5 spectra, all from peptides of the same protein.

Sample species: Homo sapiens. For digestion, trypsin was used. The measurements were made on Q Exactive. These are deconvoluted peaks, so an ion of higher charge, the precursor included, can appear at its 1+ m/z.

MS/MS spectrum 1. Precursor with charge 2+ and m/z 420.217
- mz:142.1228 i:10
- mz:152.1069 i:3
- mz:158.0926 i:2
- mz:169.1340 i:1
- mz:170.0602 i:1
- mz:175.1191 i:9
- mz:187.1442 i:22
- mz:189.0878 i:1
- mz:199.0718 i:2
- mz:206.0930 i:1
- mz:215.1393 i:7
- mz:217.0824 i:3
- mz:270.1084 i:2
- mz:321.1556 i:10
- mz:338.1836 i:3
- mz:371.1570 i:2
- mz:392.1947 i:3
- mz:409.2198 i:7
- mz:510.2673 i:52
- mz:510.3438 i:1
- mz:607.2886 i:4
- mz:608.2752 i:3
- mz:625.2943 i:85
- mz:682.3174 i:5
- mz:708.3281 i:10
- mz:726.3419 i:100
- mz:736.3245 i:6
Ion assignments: 158.0926 [y1-17], 175.1191 [y1], 187.1442 [a2], 189.0878 [int(TD-28)], 199.0718 [int(TD-18)], 215.1393 [b2], 217.0824 [int(TD)], 321.1556 [y2-17], 338.1836 [y2], 392.1947 [y3-17], 409.2198 [y3], 510.2673 [y4], 607.2886 [y5-18], 625.2943 [y5], 708.3281 [y6-18], 726.3419 [y6]
Proposed peptides:
1. ITDTAYR (confidence 99%)

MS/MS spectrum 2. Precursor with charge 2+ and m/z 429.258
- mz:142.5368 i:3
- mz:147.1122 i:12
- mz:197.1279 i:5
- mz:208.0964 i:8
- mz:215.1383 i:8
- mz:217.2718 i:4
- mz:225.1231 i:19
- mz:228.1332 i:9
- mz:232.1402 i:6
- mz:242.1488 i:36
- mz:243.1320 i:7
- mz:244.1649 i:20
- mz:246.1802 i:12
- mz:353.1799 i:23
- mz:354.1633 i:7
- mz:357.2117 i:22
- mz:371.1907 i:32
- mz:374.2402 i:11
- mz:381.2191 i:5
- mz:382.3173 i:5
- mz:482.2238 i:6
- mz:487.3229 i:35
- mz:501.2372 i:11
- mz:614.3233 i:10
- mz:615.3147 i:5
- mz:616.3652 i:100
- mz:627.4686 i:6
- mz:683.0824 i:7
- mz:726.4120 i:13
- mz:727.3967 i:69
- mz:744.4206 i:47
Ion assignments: 147.1122 [y1], 215.1383 [int(EL-28)], 225.1231 [b2-17], 228.1332 [int(QV)], 242.1488 [b2], 243.1320 [int(EL)], 244.1649 [y4(2+)], 246.1802 [y2], 353.1799 [b3-18], 354.1633 [b3-17], 357.2117 [y3-17], 371.1907 [b3], 374.2402 [y3], 487.3229 [y4], 616.3652 [y5], 726.4120 [y6-18], 727.3967 [y6-17], 744.4206 [y6]
Proposed peptides:
1. LQELQVK (confidence 99%)

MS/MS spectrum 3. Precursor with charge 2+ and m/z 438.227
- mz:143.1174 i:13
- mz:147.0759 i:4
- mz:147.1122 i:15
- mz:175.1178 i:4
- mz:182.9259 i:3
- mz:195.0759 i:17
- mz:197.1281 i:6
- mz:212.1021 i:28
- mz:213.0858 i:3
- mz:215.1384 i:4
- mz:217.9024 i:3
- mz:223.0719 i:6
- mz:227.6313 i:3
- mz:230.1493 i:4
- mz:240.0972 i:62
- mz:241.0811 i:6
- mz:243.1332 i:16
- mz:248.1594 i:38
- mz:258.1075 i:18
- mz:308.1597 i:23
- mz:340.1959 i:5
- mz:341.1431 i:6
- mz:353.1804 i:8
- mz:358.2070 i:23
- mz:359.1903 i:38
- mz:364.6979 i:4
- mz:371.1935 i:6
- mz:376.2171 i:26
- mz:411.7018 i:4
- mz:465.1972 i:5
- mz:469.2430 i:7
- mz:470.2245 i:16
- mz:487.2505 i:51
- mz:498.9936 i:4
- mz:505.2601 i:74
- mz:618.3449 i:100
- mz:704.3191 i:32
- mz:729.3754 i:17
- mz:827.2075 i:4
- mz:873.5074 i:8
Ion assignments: 147.1122 [y1], 215.1384 [int(LE-28)], 230.1493 [y2-18], 240.0972 [b2-18], 241.0811 [b2-17], 243.1332 [int(LE)], 248.1594 [y2], 258.1075 [b2], 353.1804 [b3-18], 358.2070 [y3-18], 359.1903 [y3-17], 364.6979 [y6-18(2+)], 371.1935 [b3], 376.2171 [y3], 487.2505 [y4-18], 505.2601 [y4], 618.3449 [y5], 729.3754 [y6-17]
Proposed peptides:
1. EQLEQTK (confidence 99%)

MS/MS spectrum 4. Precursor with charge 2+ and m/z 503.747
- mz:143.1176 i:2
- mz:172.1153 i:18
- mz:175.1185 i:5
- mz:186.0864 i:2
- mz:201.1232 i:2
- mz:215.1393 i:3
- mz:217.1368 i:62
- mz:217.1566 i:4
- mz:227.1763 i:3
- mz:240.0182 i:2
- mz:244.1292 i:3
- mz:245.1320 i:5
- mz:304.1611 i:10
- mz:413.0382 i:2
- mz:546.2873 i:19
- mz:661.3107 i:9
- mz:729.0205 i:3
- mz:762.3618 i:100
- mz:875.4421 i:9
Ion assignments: 175.1185 [y1], 215.1393 [int(IT)], 217.1368 [a2], 245.1320 [b2], 304.1611 [y2], 546.2873 [y4], 661.3107 [y5], 762.3618 [y6], 875.4421 [y7]
Proposed peptides:
1. MITDLEER (confidence 99%)

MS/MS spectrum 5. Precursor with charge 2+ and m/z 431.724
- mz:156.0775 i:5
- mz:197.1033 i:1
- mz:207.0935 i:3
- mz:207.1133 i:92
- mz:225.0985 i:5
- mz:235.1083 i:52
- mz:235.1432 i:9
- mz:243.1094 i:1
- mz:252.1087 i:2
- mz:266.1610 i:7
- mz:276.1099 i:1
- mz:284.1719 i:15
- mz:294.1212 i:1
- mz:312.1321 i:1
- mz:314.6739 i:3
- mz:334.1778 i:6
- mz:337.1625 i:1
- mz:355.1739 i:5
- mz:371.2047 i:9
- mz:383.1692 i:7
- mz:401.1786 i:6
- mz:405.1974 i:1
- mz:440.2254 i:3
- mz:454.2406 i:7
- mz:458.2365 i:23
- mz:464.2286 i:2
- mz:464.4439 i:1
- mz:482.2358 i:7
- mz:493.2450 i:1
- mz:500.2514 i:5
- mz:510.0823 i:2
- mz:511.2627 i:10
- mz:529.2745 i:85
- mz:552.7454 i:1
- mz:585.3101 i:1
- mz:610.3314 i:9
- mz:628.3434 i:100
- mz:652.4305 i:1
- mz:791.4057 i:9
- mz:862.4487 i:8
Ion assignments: 197.1033 [int(SH-28)], 207.1133 [a2], 225.0985 [int(SH)], 235.1083 [b2], 266.1610 [y2-18], 284.1719 [y2], 294.1212 [int(SSH-18)], 312.1321 [int(SSH)], 314.6739 [y6(2+)], 334.1778 [b3], 371.2047 [y3], 383.1692 [int(ASSH)], 440.2254 [y4-18], 458.2365 [y4], 511.2627 [y5-18], 529.2745 [y5], 610.3314 [y6-18], 628.3434 [y6], 791.4057 [y7], 862.4487 [p]
Proposed peptides:
1. AYVASSHK (confidence 99%)

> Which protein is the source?
Myosin-9 (MYH9, P35579).